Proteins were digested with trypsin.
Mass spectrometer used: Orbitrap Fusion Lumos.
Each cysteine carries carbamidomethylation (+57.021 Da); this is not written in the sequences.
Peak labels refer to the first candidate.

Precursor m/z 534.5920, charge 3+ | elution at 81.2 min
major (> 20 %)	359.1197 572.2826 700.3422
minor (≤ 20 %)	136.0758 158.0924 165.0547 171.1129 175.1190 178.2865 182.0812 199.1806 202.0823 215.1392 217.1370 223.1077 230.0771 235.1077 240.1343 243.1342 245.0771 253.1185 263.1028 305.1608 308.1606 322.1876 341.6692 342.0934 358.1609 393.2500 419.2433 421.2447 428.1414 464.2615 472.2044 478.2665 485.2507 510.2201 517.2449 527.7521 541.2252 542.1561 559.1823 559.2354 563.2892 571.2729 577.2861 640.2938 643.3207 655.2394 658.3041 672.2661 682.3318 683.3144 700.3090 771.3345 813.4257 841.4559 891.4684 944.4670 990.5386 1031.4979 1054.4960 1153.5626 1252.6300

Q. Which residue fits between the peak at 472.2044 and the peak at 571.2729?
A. Gap of 99.0685 observed, consistent with residue mass 99.0684 for valine (V).

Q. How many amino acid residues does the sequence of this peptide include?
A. 14 residues long.

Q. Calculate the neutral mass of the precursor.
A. The value is 1600.754 Da, the product of (m/z − 1.00728) and 3.

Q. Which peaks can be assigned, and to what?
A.
ion	m/z
imm Y	136.0758
y1-NH3	158.0924
int. LG	171.1129
y1	175.1190
a2	202.0823
int. EI-CO	215.1392
b2	230.0771
int. EI	243.1342
int. DE	245.0771
y2-NH3	305.1608
y2	322.1876
y6-H2O(2+)	341.6692
b3-NH3	342.0934
int. DEI	358.1609
b3	359.1197
b4	472.2044
y3	485.2507
b5	571.2729
y4	572.2826
b6-H2O	640.2938
y5	643.3207
b6	658.3041
y6-H2O	682.3318
y6-NH3	683.3144
y6	700.3422
b7-H2O	771.3345
y7	813.4257
y8	944.4670
y9	1031.4979

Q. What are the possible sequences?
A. {"NDEIVSMLGASYFR": "confident, 99%"}

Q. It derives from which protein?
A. Glucans biosynthesis protein G (mdoG, P67556), residues 145 to 158.

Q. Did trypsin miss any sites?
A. There are none.